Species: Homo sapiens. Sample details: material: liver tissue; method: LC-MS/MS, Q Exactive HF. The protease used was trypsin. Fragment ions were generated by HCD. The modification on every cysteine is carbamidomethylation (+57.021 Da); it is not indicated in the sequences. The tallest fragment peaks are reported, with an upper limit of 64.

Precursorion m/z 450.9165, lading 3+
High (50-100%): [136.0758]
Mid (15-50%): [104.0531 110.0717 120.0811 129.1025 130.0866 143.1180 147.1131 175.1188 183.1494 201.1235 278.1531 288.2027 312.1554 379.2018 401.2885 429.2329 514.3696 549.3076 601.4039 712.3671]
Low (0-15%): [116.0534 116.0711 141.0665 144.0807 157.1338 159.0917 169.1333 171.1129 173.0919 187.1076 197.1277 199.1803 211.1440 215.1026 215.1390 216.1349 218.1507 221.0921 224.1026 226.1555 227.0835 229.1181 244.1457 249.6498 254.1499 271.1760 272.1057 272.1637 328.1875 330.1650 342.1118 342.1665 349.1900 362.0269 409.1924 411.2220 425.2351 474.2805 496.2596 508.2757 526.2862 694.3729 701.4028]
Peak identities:
- 147.1131: y1
- 278.1531: y2
- 379.2018: y3
- 549.3076: y5
- 712.3671: y6
- 215.1026: b2
- 328.1875: b3
- 429.2329: b4
- 526.2862: b5
- 129.1025: y1-H2O
- 130.0866: y1-NH3
- 474.2805: y4-H2O
- 411.2220: b4-H2O
- 508.2757: b5-H2O
- 187.1076: a2
- 312.1554: int(DLT-H2O)
- 330.1650: int(DLT)
- 104.0531: imm M
- 136.0758: imm Y
Proposed sequence: VDLTPIYGLTMK
Reliability: very high
Molecular formula: C62H103N13O18S
Intensity explained: 47%
Protein: Cytochrome P450 1A2 (CYP1A2, P05177)
Observed mass: 1349.728 Da
Order taken from the database: V1-D2, G8-L9